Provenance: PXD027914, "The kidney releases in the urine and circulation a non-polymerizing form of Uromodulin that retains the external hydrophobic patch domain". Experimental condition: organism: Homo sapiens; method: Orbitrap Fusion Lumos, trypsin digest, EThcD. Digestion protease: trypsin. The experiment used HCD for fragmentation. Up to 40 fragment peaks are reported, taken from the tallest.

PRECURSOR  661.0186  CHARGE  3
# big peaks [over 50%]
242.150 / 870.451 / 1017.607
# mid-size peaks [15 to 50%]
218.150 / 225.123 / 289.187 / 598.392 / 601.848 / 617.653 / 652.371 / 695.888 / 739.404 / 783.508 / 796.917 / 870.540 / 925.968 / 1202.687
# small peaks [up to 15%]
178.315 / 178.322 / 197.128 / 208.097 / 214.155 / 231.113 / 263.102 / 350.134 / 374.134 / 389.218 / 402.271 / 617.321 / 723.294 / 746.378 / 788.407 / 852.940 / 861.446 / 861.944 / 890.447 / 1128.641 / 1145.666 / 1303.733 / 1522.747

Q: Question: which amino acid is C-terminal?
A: Lysine (K).

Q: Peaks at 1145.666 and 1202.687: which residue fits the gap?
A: The residue matching the gap of 57.021 is glycine (G), residue mass 57.021.

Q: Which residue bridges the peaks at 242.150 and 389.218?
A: It works out to 147.068, which fits phenylalanine (F) (residue mass 147.068).

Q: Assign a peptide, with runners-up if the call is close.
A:
1. LQFDSSTGQFSGKPVLAAK (prob. 99%)

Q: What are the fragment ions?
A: 197.128: int(PV), 214.155: a2, 218.150: y2, 225.123: b2-NH3, 242.150: b2, 263.102: int(FD), 289.187: y3, 350.134: int(FDS), 389.218: b3, 402.271: y4, 598.392: y6, 601.848: y12^2, 652.371: y13^2, 695.888: y14^2, 739.404: y15^2, 783.508: y8, 788.407: y16-NH3^2, 796.917: y16^2, 861.446: y17-H2O^2, 861.944: y17-NH3^2, 870.451: y17^2, 870.540: y9, 925.968: y18-NH3^2, 1017.607: y10, 1128.641: y11-NH3, 1145.666: y11, 1202.687: y12, 1303.733: y13

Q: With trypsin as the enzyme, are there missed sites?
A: Missed sites: 0.